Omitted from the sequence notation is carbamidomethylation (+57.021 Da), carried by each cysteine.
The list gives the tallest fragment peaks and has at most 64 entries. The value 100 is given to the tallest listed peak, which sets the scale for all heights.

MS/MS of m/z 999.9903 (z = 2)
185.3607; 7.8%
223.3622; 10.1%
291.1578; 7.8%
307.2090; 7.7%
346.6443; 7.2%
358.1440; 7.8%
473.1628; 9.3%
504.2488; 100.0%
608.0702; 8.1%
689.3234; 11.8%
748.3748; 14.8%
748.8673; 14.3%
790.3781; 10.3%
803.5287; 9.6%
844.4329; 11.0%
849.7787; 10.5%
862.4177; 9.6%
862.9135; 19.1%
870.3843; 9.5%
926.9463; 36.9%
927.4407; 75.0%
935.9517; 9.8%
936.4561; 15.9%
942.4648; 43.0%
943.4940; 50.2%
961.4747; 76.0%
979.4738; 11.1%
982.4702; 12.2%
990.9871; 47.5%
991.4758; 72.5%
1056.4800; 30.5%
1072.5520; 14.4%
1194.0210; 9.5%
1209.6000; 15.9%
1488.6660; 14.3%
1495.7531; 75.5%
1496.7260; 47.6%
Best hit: DRLNTMLVEHTGQPMEK, probability 0.99
Chemical formula: C83H139N25O28S2
Monoisotopic mass: 1997.9663 Da
Precursor mass error: -0.1 ppm
Share of listed intensity explained: 68%
Bonds covered: 9 of 16
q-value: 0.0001
Taxon: Synechocystis sp.
Precursor neutral mass: 1997.966 Da
Marked peaks:
504.2488	y4
689.3234	y6
790.3781	y7
927.4407	y8
1056.4800	y9
942.4648	y16^2
844.4329	b7
943.4940	b8
1072.5520	b9
1209.6000	b10
1495.7531	b13
748.3748	b13^2
862.4177	b15^2
926.9463	b16^2
990.9871	precursor-18^2
991.4758	precursor-17^2
358.1440	internal PME
862.9135	b15^2 M+1

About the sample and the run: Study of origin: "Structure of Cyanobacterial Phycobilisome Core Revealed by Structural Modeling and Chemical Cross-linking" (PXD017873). Sample source (organism): Synechocystis sp. PCC 6803 substr. GT-S. Sample conditions: treatment: BS3 chemical cross-linking. Protein cleavage by trypsin. Tandem mass spectra were obtained on Q Exactive HF.